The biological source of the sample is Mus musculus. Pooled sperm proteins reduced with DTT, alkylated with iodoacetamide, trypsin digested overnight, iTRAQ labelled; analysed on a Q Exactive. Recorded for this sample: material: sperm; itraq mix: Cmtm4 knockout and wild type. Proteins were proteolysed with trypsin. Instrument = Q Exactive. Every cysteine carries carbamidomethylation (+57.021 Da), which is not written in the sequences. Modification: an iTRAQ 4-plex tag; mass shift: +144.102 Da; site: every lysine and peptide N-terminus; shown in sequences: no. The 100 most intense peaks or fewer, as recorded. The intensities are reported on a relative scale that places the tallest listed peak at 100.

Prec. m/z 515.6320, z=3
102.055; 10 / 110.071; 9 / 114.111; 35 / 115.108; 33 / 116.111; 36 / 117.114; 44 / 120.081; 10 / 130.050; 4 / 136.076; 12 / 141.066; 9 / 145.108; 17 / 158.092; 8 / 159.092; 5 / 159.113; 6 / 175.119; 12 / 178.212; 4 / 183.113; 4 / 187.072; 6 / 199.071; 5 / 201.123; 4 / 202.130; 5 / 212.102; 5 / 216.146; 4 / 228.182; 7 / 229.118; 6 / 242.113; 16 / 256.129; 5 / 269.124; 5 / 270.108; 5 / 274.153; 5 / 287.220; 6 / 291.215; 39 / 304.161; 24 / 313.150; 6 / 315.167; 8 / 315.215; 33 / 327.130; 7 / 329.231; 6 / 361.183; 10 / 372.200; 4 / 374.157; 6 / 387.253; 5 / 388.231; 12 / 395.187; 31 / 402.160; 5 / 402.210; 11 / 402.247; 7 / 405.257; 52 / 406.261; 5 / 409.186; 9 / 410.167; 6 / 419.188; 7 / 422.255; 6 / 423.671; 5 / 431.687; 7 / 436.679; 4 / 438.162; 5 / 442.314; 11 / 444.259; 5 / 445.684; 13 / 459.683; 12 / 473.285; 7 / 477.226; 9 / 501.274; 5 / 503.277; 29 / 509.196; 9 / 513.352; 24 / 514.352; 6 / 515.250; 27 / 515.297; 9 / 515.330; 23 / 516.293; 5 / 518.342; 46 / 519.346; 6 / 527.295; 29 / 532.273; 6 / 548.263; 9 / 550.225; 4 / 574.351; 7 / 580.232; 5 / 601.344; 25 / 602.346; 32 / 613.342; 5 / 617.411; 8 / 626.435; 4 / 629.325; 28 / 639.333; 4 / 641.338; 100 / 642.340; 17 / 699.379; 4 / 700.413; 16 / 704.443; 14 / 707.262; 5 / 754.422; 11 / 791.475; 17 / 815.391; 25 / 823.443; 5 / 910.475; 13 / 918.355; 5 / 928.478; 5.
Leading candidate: GLPDNISSVLNK - very high, 99%
Molecular formula: C62[13C]6H117N17[15N]2O21; Cleavages seen: 10 of 11; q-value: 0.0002; Source protein: UTP--glucose-1-phosphate uridylyltransferase (Ugp2, Q91ZJ5); Residues: 96-107
Peak annotations: reporter at 114.111; reporter at 115.108; reporter at 116.111; reporter at 117.114; cleaved tag at 145.108; b1 at 202.130; a2 at 287.220; y1 at 291.215; internal NIS at 315.167; b2 at 315.215; internal PDN at 327.130; y2-NH3 at 388.231; y2 at 405.257; y2 isotope at 406.261; y3 at 518.342; y3 isotope at 519.346; b4 at 527.295; a5 at 613.342; y4 at 617.411; b5 at 641.338; b5 isotope at 642.340; y5 at 704.443; b6 at 754.422; y6 at 791.475; b7-H2O at 823.443; b8-H2O at 910.475; b8 at 928.478